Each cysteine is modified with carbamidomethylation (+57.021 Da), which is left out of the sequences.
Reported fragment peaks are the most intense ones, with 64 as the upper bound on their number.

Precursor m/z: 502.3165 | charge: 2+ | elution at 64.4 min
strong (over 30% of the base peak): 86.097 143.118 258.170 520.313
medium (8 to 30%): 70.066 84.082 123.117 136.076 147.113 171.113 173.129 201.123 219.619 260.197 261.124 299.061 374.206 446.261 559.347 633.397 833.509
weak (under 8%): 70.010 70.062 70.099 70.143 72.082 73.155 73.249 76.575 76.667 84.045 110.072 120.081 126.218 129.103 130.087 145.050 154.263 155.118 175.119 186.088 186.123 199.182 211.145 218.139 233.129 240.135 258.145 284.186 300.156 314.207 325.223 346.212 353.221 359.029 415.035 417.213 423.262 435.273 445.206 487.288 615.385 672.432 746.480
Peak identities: P immonium at 70.066, K-NH3 immonium at 84.082, L/I immonium at 86.097, y1-H2O at 129.103, y1-NH3 at 130.087, Y immonium at 136.076, a2 at 143.118, y1 at 147.113, b2 at 171.113, internal LS-CO at 173.129, internal LS at 201.123, internal LP at 211.145, internal PY-CO at 233.129, b3-H2O at 240.135, b3 at 258.145, y2 at 260.197, internal PY at 261.124, internal LSI at 314.207, b4-H2O at 353.221, internal LPY at 374.206, y3 at 423.262, internal ILPY at 487.288, y4 at 520.313, y5 at 633.397, y6 at 746.480, y7 at 833.509
Interpretation: GLSILPYIK (90%)
Chemical formula: C49H82N10O12 | Calculated mass: 1002.6114 Da | Share of listed intensity explained: 63% | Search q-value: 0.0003 | Order not fixed by the main ion series: G1-L2

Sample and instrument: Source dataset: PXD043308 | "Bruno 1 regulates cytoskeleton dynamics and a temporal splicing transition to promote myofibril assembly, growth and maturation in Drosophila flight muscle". The origin of the sample is Drosophila melanogaster. Sample details: material: flight muscle. Peptides were produced with trypsin as the protease. Mass spectrometer Q Exactive HF, fragmentation HCD.